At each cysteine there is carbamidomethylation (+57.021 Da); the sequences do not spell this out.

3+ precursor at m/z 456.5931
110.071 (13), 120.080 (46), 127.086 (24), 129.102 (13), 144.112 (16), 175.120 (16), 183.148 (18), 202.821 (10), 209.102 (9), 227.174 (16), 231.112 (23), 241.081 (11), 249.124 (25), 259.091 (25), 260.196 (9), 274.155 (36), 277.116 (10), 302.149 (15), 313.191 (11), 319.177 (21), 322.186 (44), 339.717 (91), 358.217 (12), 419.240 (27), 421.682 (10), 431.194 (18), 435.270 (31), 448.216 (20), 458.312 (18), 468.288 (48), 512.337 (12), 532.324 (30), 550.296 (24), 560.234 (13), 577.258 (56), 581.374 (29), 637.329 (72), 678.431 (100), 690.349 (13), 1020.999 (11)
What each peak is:
* 260.196 = y2 +IK
* 468.288 = y4 +AH
* 581.374 = y5 +I
* 678.431 = y6 +P
* 339.717 = y6²⁺
* 319.177 = b2 +[+43.0058]-KF
* 448.216 = b3 +E
* 577.258 = b4 +E
* 690.349 = b5 +I
* 129.102 = y1-H2O
* 302.149 = b2-NH3
* 431.194 = b3-NH3
* 560.234 = b4-NH3
* 144.112 = a1
* 209.102 = int AH
* 241.081 = int EE-H2O
* 249.124 = int FE-CO
* 259.091 = int EE
* 277.116 = int FE
* 322.186 = int IAH
* 419.240 = int PIAH
* 435.270 = int IAHI
* 532.324 = int PIAHI
* 110.071 = Imm-H
* 120.080 = Imm-F
Peptide matches:
* [+43.0058]-KFEEIPIAHIK (0.45)
* K[+43.0058]FEEIPIAHIK (0.40)
* something unlisted (0.15)
From protein: Small ribosomal subunit protein uS11m (MRPS11, P82912); Taxon: Homo sapiens; Observed mass: 1366.757 Da

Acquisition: The biological source of the sample is Homo sapiens. Sample details: material: colon biopsy tissue; clinical group: severe ulcerative colitis; treatment: none (no infliximab history). Proteolysis: trypsin. Run on Orbitrap Exploris 480, fragmented with HCD.